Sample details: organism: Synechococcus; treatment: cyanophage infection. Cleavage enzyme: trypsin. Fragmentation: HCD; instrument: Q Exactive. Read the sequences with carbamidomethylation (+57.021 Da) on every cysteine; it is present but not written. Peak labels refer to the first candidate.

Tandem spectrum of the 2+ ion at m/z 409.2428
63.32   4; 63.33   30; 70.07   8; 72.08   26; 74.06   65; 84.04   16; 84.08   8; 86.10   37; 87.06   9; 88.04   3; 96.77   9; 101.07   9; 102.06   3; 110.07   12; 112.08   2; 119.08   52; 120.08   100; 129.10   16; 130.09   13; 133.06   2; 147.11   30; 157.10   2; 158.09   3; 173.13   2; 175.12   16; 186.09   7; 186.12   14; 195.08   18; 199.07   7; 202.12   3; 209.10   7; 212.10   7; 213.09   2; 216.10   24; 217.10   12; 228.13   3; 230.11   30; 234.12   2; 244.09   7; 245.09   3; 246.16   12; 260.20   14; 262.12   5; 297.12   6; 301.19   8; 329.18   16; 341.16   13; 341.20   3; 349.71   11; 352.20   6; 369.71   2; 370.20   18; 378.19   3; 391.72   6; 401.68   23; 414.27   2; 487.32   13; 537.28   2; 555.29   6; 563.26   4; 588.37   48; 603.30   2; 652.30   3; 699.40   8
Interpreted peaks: a1 74.06, imm(Q-NH3) 84.04, imm(K-NH3) 84.08, imm(L/I) 86.10, imm(Q) 101.07, y1-H2O 129.10, y1-NH3 130.09, y1 147.11, a2 202.12, b2-H2O 212.10, b2-NH3 213.09, internal-TGG 216.10, internal-GGL 228.13, b2 230.11, y2 260.20, internal-TGGL 329.18, y7-H2O^2 349.71, y5 487.32, y6 588.37, y7-NH3 699.40
What it could be: {"TQTGGLLK": 0.60, "TQTGGILK": 0.30}
The sequence fits with Ile and with Leu.
Measured neutral mass: 816.471 Da